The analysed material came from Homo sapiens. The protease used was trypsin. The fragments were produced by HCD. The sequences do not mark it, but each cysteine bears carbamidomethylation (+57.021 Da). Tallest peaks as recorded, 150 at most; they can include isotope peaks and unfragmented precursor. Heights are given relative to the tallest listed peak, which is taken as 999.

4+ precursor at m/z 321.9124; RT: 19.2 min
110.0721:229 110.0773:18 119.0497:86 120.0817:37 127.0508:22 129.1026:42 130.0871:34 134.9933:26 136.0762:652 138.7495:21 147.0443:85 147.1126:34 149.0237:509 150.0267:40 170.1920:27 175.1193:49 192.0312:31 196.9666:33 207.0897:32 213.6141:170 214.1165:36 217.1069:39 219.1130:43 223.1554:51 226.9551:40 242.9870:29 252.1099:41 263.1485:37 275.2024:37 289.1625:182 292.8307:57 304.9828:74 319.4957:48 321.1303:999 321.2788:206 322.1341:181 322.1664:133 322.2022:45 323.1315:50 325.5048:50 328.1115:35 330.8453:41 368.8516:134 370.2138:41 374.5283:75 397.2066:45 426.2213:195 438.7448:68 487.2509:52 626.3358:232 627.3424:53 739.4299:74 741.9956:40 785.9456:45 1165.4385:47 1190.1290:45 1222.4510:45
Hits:
1. YMNHLTVHNR | confident, 99%
Modifications: none | Elemental formula: C55H85N19O15S | Calculated monoisotopic mass: 1283.6193 Da | Error: +0.9 ppm | Matched intensity: 39% | Cleavages seen: 9 of 9 | From protein: Tafazzin (TAFAZZIN, Q16635) | Location: 38-47 | Organism: Homo sapiens | Neutral mass: 1283.620 Da | Order taken from the database: none
Peak annotations: imm. H (110.0721); imm. Y (136.0762); y1 (175.1193); y3^2 (213.6141); y3^2 M+1 (214.1165); internal-NH (252.1099); y4^2 (263.1485); y2 (289.1625); y7^3 (292.8307); y8^3 (330.8453); y6^2 (370.2138); y9^3 (374.5283); y3 (426.2213); y7^2 (438.7448); y8-NH3^2 (487.2509); y5 (626.3358); y5 M+1 (627.3424); y6 (739.4299)